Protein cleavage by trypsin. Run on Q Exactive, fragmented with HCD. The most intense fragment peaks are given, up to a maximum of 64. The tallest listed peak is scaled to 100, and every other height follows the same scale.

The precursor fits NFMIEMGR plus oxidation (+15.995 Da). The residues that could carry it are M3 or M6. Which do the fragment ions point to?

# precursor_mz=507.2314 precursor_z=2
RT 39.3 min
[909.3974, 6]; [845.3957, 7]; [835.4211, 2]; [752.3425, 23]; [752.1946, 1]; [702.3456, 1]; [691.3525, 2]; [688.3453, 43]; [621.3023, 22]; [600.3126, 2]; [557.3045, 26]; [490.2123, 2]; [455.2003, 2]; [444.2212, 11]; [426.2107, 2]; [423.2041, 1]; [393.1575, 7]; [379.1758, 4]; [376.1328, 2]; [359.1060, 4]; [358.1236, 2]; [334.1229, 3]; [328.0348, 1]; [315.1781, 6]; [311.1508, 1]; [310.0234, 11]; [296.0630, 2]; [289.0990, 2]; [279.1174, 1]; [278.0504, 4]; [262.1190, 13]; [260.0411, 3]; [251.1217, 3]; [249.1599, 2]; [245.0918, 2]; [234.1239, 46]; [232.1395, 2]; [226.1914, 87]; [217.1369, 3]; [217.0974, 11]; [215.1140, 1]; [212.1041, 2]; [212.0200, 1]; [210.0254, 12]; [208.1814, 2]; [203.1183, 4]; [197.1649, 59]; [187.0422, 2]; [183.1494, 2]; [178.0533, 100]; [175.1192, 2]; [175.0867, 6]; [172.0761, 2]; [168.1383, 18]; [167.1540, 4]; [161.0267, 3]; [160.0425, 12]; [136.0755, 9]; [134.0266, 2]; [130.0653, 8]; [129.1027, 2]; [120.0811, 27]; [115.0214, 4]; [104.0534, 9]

y3 at 379.1758, b3 at 393.1575 and y5 at 621.3023 can be explained by M6 but not by M3. The site turns out to be M6: NFMIEM[+15.9949]GR.

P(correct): 99%
Ion assignments: a2 at 234.12, y6-CH4SO at 688.35, Imm-F at 120.08, y5-CH4SO at 557.30, y6 at 752.34, y5 at 621.30, b2 at 262.12, y4-CH4SO at 444.22, Imm-M at 104.05, b3 at 393.16, y3-CH4SO at 315.18, y3 at 379.18, b2-NH3 at 245.09, y2 at 232.14, b3-NH3 at 376.13, y1 at 175.12, y4-H2O at 490.21, y5++ at 311.15, y2-NH3 at 215.11